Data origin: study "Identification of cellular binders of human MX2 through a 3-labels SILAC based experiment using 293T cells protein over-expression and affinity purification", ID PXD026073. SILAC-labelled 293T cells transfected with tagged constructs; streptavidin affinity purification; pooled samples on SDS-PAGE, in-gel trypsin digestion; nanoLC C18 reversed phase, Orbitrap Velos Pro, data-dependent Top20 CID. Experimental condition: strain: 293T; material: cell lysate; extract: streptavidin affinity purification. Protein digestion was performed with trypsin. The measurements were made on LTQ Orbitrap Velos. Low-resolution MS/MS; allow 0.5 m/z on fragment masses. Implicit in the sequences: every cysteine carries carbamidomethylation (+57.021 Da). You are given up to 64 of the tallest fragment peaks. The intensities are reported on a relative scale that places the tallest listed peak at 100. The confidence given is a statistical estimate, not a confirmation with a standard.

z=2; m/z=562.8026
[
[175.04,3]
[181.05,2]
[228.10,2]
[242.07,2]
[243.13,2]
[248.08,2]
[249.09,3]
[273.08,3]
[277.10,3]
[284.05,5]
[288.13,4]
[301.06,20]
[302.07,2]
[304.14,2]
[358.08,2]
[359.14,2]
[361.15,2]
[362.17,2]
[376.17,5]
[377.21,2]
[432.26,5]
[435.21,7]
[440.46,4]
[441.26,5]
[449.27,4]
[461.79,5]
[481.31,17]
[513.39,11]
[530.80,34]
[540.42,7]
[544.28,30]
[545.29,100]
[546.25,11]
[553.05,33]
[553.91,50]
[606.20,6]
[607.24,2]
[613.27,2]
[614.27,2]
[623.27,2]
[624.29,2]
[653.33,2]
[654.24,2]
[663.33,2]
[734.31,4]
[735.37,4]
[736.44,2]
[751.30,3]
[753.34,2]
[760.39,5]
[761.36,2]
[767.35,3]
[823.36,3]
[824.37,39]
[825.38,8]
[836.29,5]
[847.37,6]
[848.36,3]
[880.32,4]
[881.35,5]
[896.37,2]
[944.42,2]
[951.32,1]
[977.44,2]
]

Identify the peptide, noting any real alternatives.
YHGNVM[Oxidation]LLR[Label:13C(6)]
Confidence: 99%

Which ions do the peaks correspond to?
y1 (181.05), y5 (653.33), y6 (767.35), y7 (824.37), y8 2+ (481.31), b2 (301.06), b3 (358.08), a2 (273.08), parent-H2O 2+ (553.91), y7 iso1 (825.38)

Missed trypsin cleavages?
There are none.